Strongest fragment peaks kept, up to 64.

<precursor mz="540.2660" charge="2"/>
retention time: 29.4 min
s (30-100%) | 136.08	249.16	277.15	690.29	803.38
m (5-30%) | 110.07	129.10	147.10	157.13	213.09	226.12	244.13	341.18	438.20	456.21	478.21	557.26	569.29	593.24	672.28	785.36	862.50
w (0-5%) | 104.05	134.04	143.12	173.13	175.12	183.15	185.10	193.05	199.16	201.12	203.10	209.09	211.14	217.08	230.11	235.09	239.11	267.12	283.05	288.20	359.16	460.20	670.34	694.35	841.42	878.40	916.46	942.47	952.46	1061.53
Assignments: y1 (134.04); y2 (235.09); y4 (478.21); y5 (593.24); y6 (690.29); y7 (803.38); y8 (916.46); b2 (277.15); y2-H2O (217.08); y4-H2O (460.20); y6-H2O (672.28); a2 (249.16); int. PD (213.09); int. DK (244.13); int. PDK (341.18); int. DKD (359.16); int. PDKD (456.21); int. PDKDT (557.26); imm. Y (136.08)
Ranking:
#1 YLLPDKDTD | 99%
PTMs: none; Molecular formula: C48H74N10O18; Measured neutral mass: 1078.517 Da; Peptide ends: one end was not made by the enzyme

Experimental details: The analysed material came from Acipenser baerii. Digestion enzyme: trypsin. Instrument used: Orbitrap Exploris 480.